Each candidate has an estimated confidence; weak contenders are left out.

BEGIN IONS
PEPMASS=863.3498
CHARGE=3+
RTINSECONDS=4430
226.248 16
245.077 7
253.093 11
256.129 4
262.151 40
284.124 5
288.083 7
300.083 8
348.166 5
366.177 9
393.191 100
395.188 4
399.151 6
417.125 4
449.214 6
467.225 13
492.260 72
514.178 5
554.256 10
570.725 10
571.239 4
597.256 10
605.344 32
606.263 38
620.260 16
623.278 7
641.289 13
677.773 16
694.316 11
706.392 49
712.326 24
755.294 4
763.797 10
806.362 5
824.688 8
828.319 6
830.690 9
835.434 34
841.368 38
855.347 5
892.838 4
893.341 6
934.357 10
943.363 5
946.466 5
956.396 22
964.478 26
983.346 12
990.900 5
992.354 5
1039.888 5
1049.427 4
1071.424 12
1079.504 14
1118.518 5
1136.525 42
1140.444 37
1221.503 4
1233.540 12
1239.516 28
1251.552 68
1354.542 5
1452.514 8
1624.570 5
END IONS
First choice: HDLTSSAEDDS[Phospho]VDGDEETLVMSR
Estimated confidence: confident
Close rivals: none in contention
Modifications: phosphorylation on S11; Elemental formula: C99H159N28O49PS; Intensity explained: 86%; Bond coverage: 19 of 22; Observed mass: 2587.028 Da; Residues the ladder does not order: H1-D2, S11-V12, S22-R23
Marked peaks:
  245.077 ED internal
  253.093 b2
  262.151 y2
  288.083 DGD internal
  348.166 b3-18
  366.177 b3
  393.191 y3
  417.125 DGDE internal
  449.214 b4-18
  467.225 b4
  492.260 y4
  554.256 b5
  570.725 b11-98^2
  605.344 y5
  620.260 b12-98^2
  623.278 b6-18
  641.289 b6
  677.773 b13-98^2
  694.316 b7-18
  706.392 y6
  712.326 b7
  763.797 b15-98^2
  828.319 b16-98^2
  830.690 p-98^3
  835.434 y7
  841.368 b8
  892.838 b17-98^2
  893.341 b17-98^2 iso1
  943.363 b18-98^2
  946.466 y8-18
  956.396 b9
  964.478 y8
  983.346 b18-18^2
  992.354 b18^2
  1039.888 b19-18^2
  1071.424 b10
  1079.504 y9
  1118.518 y10-18
  1136.525 y10
  1140.444 b11-98
  1233.540 y11-18
  1239.516 b12-98
  1251.552 y11
  1354.542 b13-98
  1452.514 b13
  1624.570 b15

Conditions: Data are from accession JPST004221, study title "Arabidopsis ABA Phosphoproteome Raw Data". Derived from Arabidopsis thaliana. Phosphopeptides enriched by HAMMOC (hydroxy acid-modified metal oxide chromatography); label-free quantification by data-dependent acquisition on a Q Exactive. Experimental condition: strain: Col-0; genotype: wild type; material: root; treatment: abscisic acid (ABA); dose: 50 µM; time: 0 min; extract: phosphopeptide enrichment (HAMMOC). Enzymatic digestion was performed using trypsin. Recorded with HCD fragmentation (instrument: Q Exactive).